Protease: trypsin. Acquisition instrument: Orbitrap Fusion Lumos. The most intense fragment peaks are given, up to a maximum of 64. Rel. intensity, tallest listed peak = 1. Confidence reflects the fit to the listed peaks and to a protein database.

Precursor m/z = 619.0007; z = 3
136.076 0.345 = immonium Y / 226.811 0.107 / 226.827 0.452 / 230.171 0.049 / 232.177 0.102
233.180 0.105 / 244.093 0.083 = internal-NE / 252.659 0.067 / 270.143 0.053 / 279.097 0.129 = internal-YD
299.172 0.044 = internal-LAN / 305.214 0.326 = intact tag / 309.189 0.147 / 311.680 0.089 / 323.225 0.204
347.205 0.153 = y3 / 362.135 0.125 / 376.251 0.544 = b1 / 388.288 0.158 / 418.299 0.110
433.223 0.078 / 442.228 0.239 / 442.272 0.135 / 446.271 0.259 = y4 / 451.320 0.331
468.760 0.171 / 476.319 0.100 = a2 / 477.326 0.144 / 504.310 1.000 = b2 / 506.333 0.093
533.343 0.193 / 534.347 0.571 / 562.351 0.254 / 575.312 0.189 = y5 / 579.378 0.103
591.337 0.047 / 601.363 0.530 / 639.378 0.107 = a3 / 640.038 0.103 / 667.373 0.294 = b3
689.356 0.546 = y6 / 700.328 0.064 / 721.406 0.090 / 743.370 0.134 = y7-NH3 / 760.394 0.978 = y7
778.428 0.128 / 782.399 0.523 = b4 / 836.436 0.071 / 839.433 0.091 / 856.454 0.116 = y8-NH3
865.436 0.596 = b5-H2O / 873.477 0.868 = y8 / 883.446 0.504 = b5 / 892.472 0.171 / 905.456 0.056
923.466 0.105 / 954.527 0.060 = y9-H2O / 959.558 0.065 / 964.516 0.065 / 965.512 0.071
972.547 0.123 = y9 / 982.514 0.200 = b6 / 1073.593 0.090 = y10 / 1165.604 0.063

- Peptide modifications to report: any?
  Yes, a TMTpro tag on the N-terminus.

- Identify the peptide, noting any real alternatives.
  [TMTpro]-AQYDTVLANEVTAR (0.99)

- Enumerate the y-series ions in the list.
  y3, y4, y5, y6, y7, y8, y9 and y10.

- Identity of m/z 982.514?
  m/z 982.514: b6, the first 6 residues (AQYDTV), charge 1+.